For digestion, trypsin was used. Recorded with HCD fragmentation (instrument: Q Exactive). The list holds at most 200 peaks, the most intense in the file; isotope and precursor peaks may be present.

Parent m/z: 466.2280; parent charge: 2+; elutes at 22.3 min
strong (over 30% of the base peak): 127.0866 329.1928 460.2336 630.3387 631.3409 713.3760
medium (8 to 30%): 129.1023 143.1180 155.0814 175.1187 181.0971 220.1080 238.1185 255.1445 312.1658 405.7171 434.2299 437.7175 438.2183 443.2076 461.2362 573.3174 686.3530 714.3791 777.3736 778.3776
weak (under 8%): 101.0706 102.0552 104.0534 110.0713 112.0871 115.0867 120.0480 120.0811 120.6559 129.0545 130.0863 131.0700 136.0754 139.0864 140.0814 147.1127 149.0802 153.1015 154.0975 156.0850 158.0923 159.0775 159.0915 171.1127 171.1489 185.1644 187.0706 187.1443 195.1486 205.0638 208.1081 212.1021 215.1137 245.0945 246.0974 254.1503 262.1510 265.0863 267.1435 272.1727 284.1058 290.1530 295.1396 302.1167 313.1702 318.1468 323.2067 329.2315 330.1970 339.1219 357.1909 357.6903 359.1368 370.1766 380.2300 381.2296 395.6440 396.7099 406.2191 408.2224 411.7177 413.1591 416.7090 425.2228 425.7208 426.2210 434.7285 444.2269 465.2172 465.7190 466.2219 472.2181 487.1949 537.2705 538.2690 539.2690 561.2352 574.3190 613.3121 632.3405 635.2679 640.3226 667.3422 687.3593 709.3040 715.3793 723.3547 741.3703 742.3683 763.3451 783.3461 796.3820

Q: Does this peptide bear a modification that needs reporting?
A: Yes, list oxidation on M3.

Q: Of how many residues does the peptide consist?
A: The peptide has 9 residues.

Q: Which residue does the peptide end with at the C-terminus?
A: Arginine [R].

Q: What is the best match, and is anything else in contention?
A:
1. GPM(ox)GLMGPR (near certain)

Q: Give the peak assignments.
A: 175.1187: y1 | 272.1727: y2 | 329.1928: y3 | 460.2336: y4 | 573.3174: y5 | 630.3387: y6 | 777.3736: y7 | 437.7175: y8^2+ | 155.0814: b2 | 302.1167: b3 | 359.1368: b4 | 472.2181: b5 | 158.0923: y1-NH3 | 255.1445: y2-NH3 | 312.1658: y3-NH3 | 443.2076: y4-NH3 | 613.3121: y6-NH3 | 713.3760: y7-CH4SO | 405.7171: y8-CH4SO^2+ | 238.1185: b3-CH4SO | 284.1058: b3-H2O | 295.1396: b4-CH4SO | 408.2224: b5-CH4SO | 127.0866: a2 | 444.2269: a5 | 434.2299: precursor-CH4SO^2+ | 143.1180: internal GL-CO | 171.1127: internal GL | 205.0638: internal M(ox)G | 245.0945: internal PM(ox) | 318.1468: internal M(ox)GL | 104.0534: immonium M | 112.0871: immonium R-NH3 | 156.0850: b2 isotope | 246.0974: internal PM(ox) isotope | 313.1702: y3-NH3 isotope | 330.1970: y3 isotope | 406.2191: y8-CH4SO^2+ isotope | 434.7285: precursor-CH4SO^2+ isotope | 438.2183: y8^2+ isotope | 461.2362: y4 isotope | 574.3190: y5 isotope | 631.3409: y6 isotope | 632.3405: y6 2nd isotope | 714.3791: y7-CH4SO isotope | 715.3793: y7-CH4SO 2nd isotope | 778.3776: y7 isotope

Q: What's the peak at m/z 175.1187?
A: The signal at m/z 175.1187 corresponds to y1, namely the last residue (R), charge 1+.

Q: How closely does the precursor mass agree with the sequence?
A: The mass error is -0.1 ppm, as the calculated m/z is 466.2280.